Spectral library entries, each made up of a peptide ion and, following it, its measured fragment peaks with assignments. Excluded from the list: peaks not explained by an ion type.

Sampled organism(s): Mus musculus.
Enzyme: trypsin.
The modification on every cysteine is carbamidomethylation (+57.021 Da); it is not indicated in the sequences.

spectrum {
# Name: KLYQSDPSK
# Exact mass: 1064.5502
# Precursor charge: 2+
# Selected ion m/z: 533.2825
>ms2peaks
[129.102,1.000][y1-H2O] [331.197,0.961][y3] [824.377,0.465][y7] [234.145,0.431][y2] [147.113,0.400][y1] [735.366,0.379][b6] [937.465,0.224][y8] [130.086,0.169][y1-NH3]
[216.135,0.136][y2-H2O] [136.075,0.105][imm. Y] [515.244,0.101][y5-H2O] [313.186,0.091][y3-H2O] [388.218,0.089][b3-NH3] [185.092,0.086][internal-PS] [292.129,0.082][internal-YQ] [661.317,0.074][y6]
[494.186,0.072][internal-YQSD] [242.186,0.064][b2] [919.450,0.057][b8] [524.769,0.055][prec-NH3²⁺] [718.342,0.055][b6-NH3] [101.108,0.053][a1] [643.308,0.050][y6-H2O] [224.174,0.047][b2-H2O]
[405.252,0.046][b3] [203.065,0.045][internal-SD]
}
Estimated probability: 0.99

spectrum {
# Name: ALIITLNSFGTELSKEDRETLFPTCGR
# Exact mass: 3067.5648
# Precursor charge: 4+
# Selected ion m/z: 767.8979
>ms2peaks
[185.128,1.000][b2] [1048.506,0.944][y18²⁺] [157.133,0.749][a2] [298.212,0.710][b3] [187.144,0.556][internal-IT-CO] [1222.584,0.542][y21²⁺] [199.180,0.451][internal-LI-CO] [1165.561,0.442][y20²⁺]
[1122.044,0.432][y19²⁺] [815.388,0.424][y21³⁺] [886.772,0.384][y23³⁺] [215.139,0.368][internal-IT] [853.084,0.272][y22³⁺] [848.409,0.251][y14²⁺] [120.081,0.237][imm. F] [227.175,0.237][internal-LI]
[904.950,0.235][y15²⁺] [590.271,0.233][y5] [969.471,0.208][y16²⁺] [1019.997,0.200][y17²⁺] [924.465,0.197][y24³⁺] [310.212,0.185][internal-IIT-H2O] [777.373,0.178][y20³⁺] [618.810,0.151][y10²⁺]
[1214.069,0.150][y21-NH3²⁺] [676.323,0.146][y11²⁺] [228.134,0.141][internal-LN] [748.362,0.136][y19³⁺] [1329.643,0.128][y23²⁺] [1279.122,0.128][y22²⁺] [328.221,0.123][internal-IIT] [737.340,0.094][y6]
[197.128,0.091][internal-IT-H2O] [1157.040,0.088][y20-NH3²⁺] [1039.989,0.083][y18-NH3²⁺] [202.083,0.082][internal-NS] [494.335,0.078][b5-H2O] [804.888,0.077][y13²⁺] [411.294,0.077][b4] [699.339,0.076][y18³⁺]
[329.184,0.074][internal-TLN] [740.839,0.068][y12²⁺] [1039.507,0.067][y18-H2O²⁺] [512.341,0.063][b5] [175.118,0.062][y1] [1270.609,0.057][y22-NH3²⁺]
}
Estimated probability: 0.99